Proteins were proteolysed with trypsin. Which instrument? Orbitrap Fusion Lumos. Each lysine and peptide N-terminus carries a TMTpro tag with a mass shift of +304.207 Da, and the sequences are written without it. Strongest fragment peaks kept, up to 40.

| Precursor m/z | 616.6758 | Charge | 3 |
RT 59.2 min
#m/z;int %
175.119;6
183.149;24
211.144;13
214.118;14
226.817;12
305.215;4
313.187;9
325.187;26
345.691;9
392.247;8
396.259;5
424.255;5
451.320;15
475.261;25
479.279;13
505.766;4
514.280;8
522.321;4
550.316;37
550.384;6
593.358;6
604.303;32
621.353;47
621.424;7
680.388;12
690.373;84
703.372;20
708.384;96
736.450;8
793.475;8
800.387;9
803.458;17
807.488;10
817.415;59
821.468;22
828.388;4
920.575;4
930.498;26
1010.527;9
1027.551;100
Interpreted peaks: y1 175.12, int. IP-28 183.15, int. IP 211.14, int. NV 214.12, whole tag 305.22, int. PLN 325.19, b1 392.25, int. PLNV 424.26, y4 475.26, b2 479.28, y9-17^2 505.77, y9^2 514.28, a3 522.32, b3 550.32, a4 593.36, y5 604.30, b4 621.35, a5 680.39, b5-18 690.37, y6 703.37, b5 708.38, a6 793.48, y7-17 800.39, b6-18 803.46, y7 817.42, b6 821.47, y8 930.50, y9-17 1010.53, y9 1027.55
Top candidate: SSAASIPLNVEAQTR
Match confidence: high
Formula: C72[13C]7H135N21[15N]2O27
Matched intensity: 89%
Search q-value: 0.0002
Precursor neutral mass: 1847.006 Da